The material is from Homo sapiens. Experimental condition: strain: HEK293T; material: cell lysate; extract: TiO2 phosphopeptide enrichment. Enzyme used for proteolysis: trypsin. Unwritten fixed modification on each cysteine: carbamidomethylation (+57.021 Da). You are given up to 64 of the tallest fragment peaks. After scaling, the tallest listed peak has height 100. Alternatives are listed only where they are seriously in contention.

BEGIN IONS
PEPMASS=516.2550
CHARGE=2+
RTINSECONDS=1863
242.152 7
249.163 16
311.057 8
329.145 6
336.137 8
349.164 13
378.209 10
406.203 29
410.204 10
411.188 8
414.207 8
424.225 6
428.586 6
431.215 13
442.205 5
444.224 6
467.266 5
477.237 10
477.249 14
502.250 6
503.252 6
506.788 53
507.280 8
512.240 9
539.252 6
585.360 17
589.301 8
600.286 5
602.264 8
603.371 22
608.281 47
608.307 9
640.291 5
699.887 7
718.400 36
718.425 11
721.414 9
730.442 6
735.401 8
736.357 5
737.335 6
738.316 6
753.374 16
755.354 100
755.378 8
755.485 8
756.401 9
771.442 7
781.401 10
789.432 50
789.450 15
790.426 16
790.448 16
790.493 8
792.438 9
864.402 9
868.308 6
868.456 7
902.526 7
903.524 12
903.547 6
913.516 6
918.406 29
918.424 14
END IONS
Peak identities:
406.203	y4
477.237	y5
608.281	y6
755.354	y7
918.406	y8
424.225	b3
737.335	y7-H2O
738.316	y7-NH3
249.163	a2
Sequence: IYFMAGSSR
Posterior probability: 99%
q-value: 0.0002
From protein: Endoplasmin (HSP90B1, P14625)
Residues: 538-546
Species: Homo sapiens
Measured neutral mass: 1030.495 Da
Order not fixed by the main ion series: G6-R9